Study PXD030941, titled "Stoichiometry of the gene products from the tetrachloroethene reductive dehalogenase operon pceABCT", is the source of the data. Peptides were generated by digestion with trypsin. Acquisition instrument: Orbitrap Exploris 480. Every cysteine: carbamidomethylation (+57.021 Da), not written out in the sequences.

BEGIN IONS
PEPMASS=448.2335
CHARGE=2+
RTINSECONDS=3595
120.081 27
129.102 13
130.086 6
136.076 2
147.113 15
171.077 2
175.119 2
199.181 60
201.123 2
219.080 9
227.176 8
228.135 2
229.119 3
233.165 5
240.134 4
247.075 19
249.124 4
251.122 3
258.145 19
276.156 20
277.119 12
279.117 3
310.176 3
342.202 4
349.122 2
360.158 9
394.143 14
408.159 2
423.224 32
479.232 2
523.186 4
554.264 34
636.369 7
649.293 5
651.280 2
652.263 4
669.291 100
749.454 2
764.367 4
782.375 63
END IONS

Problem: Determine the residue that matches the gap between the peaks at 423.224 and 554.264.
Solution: That is a gap of 131.040, so it matches methionine (M) (residue mass 131.040).

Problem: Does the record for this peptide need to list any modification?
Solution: Nope.

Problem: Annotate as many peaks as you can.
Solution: y5 (669.291); y6 (782.375); a2 (199.181); y4 (554.264); y3 (423.224); F immonium (120.081); y2 (276.156); internal DM (247.075); y2-H2O (258.145); y1 (147.113); internal DMF (394.143); y1-H2O (129.102); internal FE (277.119); internal DM-CO (219.080); internal LDM (360.158); b2 (227.176); y1-NH3 (130.086); internal DMFE (523.186); b3 (342.202); y6-H2O (764.367); internal FE-CO (249.124); y5-NH3 (652.263); internal LD (229.119); internal MF (279.117); internal MF-CO (251.122); y5-H2O (651.280); internal LD-CO (201.123); internal MFE (408.159)

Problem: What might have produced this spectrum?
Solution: LLDMFEK
Confidence in the match: secure

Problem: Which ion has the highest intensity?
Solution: m/z 669.291 is y5: the last 5 residues (DMFEK), charge 1+.